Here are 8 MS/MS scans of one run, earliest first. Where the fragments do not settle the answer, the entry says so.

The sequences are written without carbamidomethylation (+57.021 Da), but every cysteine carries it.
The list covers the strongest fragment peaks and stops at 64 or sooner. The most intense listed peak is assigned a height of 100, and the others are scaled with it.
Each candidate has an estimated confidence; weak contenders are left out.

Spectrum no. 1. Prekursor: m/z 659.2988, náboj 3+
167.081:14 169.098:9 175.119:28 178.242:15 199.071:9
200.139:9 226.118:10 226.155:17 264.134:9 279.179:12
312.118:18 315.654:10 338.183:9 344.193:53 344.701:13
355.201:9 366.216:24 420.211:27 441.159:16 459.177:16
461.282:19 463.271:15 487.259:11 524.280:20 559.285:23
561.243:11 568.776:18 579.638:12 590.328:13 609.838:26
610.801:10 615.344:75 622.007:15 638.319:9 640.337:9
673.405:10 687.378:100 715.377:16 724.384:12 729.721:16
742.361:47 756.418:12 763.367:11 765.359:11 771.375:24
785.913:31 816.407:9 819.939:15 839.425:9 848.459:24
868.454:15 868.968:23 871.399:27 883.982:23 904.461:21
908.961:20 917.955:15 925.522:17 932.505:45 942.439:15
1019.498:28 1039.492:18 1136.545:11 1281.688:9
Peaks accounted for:
m/z 175.119: y1 +R
m/z 338.183: y2 +Y
m/z 524.280: y4 +SV
m/z 742.361: y6 +SM
m/z 871.399: y7 +E
m/z 942.439: y8 +A
m/z 1039.492: y9 +P
m/z 1136.545: y10 +P
m/z 568.776: y10^2+
m/z 839.425: b8-H3PO4
m/z 420.211: b8-H3PO4^2+
Leading candidate: GPQYRAS(ph)PPAESMSVYR
Match confidence: 0.98
Runners-up: none in contention
Explained intensity: 18%; Cleavages seen: 8 of 16

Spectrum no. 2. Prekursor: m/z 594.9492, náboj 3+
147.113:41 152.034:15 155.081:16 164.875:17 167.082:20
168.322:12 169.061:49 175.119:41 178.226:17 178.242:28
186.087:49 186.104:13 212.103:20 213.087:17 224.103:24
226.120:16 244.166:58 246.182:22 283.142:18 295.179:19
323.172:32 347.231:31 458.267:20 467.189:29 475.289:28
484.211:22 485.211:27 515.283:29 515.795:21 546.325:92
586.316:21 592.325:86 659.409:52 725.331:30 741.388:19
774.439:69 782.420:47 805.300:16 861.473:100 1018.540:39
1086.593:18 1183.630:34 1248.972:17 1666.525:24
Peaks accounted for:
m/z 147.113: y1 +K
m/z 246.182: y2 +V
m/z 347.231: y3 +T
m/z 475.289: y4 +Q
m/z 546.325: y5 +A
m/z 659.409: y6 +L
m/z 774.439: y7 +D
m/z 861.473: y8 +S
m/z 186.087: b2 +GQ
m/z 515.283: y10-H3PO4^2+
m/z 1183.630: y12-H3PO4
m/z 592.325: y12-H3PO4^2+
m/z 169.061: b2-NH3
m/z 484.211: b6-H2O
m/z 155.081: int. PG
Leading candidate: GQGTASPGS(ph)VSDLAQTVK
Match confidence: 0.75
Runners-up: GQGTAS(ph)PGSVSDLAQTVK 0.25
The site of the modification is ambiguous.

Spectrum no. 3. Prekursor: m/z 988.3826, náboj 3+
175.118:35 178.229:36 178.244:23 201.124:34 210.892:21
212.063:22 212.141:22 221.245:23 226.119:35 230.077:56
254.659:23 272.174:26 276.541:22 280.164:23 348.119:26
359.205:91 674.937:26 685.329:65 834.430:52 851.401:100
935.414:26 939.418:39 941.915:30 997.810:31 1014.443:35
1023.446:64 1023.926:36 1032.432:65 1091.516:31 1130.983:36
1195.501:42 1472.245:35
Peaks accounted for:
m/z 175.118: y1 +R
m/z 272.174: y2 +P
m/z 359.205: y3 +S
m/z 685.329: y6 +PND
m/z 230.077: b2 +DN
m/z 851.401: y8-H3PO4
Leading candidate: DNYDTIYTGCDMDRLT(ph)PS(ph)PNDSPR
Match confidence: 0.60
Runners-up: DNYDTIY(ph)TGCDMDRLTPS(ph)PNDSPR 0.10; DNYDT(ph)IYTGCDMDRLTPS(ph)PNDSPR 0.10; DNYDTIYT(ph)GCDMDRLTPS(ph)PNDSPR 0.05
The site of the modification is ambiguous.

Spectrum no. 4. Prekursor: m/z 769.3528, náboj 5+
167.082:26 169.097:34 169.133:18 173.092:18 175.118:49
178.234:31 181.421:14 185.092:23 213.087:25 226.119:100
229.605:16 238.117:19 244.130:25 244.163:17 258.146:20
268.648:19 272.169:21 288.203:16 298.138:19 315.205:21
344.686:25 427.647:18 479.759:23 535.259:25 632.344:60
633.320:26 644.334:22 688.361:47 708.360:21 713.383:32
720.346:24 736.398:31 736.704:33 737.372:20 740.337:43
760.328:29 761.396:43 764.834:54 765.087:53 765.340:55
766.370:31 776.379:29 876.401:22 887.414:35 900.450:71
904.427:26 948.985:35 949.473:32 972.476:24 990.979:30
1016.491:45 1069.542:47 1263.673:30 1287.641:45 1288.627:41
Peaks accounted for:
m/z 175.118: y1 +R
m/z 688.361: y6
m/z 344.686: y6^2+
m/z 1287.641: y11
m/z 644.334: y11^2+
m/z 708.360: y12^2+ +K
m/z 900.450: y16^2+
m/z 948.985: y17^2+ +P
m/z 173.092: b2 +AT
m/z 244.130: b3 +A
m/z 226.119: b3-H2O
m/z 737.372: b8-H2O
Leading candidate: ATAVPDSLCKT(ph)PEDIST(ph)PPEGTKPCLQTPVTSER
Match confidence: 0.15
Runners-up: ATAVPDS(ph)LCKT(ph)PEDISTPPEGTKPCLQTPVTSER 0.10; ATAVPDSLCKT(ph)PEDIS(ph)TPPEGTKPCLQTPVTSER 0.10; ATAVPDS(ph)LCKTPEDIST(ph)PPEGTKPCLQTPVTSER 0.10
The site of the modification is ambiguous.

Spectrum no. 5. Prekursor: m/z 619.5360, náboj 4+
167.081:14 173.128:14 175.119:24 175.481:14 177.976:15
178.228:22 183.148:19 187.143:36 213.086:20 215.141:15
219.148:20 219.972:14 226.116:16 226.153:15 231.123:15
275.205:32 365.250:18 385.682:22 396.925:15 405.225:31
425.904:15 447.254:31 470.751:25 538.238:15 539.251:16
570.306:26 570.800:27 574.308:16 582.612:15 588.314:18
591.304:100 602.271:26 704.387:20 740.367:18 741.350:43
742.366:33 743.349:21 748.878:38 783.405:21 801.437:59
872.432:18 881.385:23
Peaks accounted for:
m/z 175.119: y1 +R
m/z 405.225: y3 +VM
m/z 591.304: y4 +W
m/z 704.387: y5 +I
m/z 801.437: y6 +P
m/z 748.878: y12^2+
m/z 215.141: b2 +TI
m/z 538.238: b4 +RS(ph)
m/z 740.367: y12-NH3^2+
m/z 881.385: b7-H3PO4
m/z 187.143: a2
Leading candidate: TIRS(ph)PYT(ph)PDEPKEPIWVMR
Match confidence: 0.65
Runners-up: TIRS(ph)PY(ph)TPDEPKEPIWVMR 0.10; T(ph)IRS(ph)PYTPDEPKEPIWVMR 0.05; T(ph)IRSPYT(ph)PDEPKEPIWVMR 0.05
The site of the modification is ambiguous.

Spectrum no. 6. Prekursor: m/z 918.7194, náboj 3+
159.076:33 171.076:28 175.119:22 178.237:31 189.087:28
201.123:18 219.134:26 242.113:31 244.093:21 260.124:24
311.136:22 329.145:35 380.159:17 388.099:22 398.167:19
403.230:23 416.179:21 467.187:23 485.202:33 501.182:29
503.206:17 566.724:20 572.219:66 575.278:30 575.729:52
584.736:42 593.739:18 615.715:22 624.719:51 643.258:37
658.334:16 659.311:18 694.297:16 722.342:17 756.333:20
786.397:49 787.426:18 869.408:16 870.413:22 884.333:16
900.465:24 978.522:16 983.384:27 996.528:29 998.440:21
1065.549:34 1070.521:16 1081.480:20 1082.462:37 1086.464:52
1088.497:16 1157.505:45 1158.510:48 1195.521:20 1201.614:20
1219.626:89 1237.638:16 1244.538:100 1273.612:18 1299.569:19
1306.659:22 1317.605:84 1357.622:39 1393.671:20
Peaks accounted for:
m/z 175.119: y1 +R
m/z 403.230: y3 +EV
m/z 575.278: y5 +GD
m/z 722.342: y6 +F
m/z 869.408: y7 +F
m/z 1086.464: y9 +GC
m/z 1157.505: y10 +A
m/z 1244.538: y11 +S
m/z 1357.622: y12 +L
m/z 593.739: b12-H3PO4^2+
m/z 189.087: a2
m/z 1158.510: y10 isotope
Leading candidate: ESDRSHS(ph)GSSSSLLSAGCFFGDEVR
Match confidence: 0.15
Runners-up: ES(ph)DRSHSGSSSSLLSAGCFFGDEVR 0.15; ESDRS(ph)HSGSSSSLLSAGCFFGDEVR 0.15; ESDRSHSGSSS(ph)SLLSAGCFFGDEVR 0.15
The site of the modification is ambiguous.

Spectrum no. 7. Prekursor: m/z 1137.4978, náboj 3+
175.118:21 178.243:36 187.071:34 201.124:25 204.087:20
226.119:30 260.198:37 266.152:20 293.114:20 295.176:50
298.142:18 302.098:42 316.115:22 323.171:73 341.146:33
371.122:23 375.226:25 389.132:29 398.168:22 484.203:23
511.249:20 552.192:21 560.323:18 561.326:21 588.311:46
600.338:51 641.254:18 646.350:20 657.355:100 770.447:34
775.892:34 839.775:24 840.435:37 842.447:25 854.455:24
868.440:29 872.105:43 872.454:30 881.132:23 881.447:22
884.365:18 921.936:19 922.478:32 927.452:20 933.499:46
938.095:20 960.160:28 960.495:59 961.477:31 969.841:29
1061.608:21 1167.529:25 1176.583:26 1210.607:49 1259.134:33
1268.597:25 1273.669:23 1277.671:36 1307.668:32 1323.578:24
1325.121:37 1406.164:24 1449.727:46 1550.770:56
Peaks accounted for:
m/z 260.198: y2 +LK
m/z 375.226: y3 +D
m/z 600.338: y5 +PQ
m/z 657.355: y6 +G
m/z 770.447: y7 +L
m/z 933.499: y8 +Y
m/z 1061.608: y9 +K
m/z 1277.671: y11 +TD
m/z 1449.727: y13 +GD
m/z 1550.770: y14 +T
m/z 775.892: y14^2+
m/z 201.124: b2 +LS
m/z 1167.529: y22-NH3^2+
m/z 1406.164: y26-H3PO4^2+
m/z 298.142: b3-H2O
m/z 484.203: b5-H2O
m/z 302.098: int. DGE
m/z 316.115: int. GEE
m/z 341.146: int. PQD
m/z 389.132: int. SDGE
m/z 398.168: int. GPQD
Leading candidate: LSDGEYIS(ph)DGEEGEDAITGDTDKYLGPQDLK
Match confidence: 0.75
Runners-up: LSDGEY(ph)ISDGEEGEDAITGDTDKYLGPQDLK 0.10
The site of the modification is ambiguous.

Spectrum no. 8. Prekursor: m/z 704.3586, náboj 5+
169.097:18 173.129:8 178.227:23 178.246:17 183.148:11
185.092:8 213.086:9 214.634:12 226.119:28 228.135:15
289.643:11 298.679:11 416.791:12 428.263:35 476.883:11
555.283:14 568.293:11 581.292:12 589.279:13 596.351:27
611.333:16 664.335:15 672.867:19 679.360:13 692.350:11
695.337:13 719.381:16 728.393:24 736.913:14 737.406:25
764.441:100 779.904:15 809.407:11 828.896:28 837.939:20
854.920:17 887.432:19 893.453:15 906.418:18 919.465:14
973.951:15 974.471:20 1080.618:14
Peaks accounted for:
m/z 428.263: y4
m/z 214.634: y4^2+
m/z 596.351: y6 +PA
m/z 298.679: y6^2+
m/z 764.441: y8 +PA
m/z 672.867: y14^2+
m/z 973.951: b17^2+
m/z 728.393: y15-NH3^2+
Leading candidate: SS(ph)PQLDPLRKSPTMEQAVQTASAHLPAPAPVGR
Match confidence: 0.25
Runners-up: SSPQLDPLRKS(ph)PTMEQAVQTASAHLPAPAPVGR 0.25; S(ph)SPQLDPLRKSPTMEQAVQTASAHLPAPAPVGR 0.05
The site of the modification is ambiguous.

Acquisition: This sample is of Mus musculus origin. Sample conditions: strain: C57; material: sensorimotor cortex homogenate; treatment: alpha-synuclein preformed fibrils; time: 3 months post-injection; extract: phosphopeptide enrichment (PolyMAC). The digesting enzyme was trypsin. The measurements used Orbitrap Fusion Lumos as the mass spectrometer and HCD for fragmentation.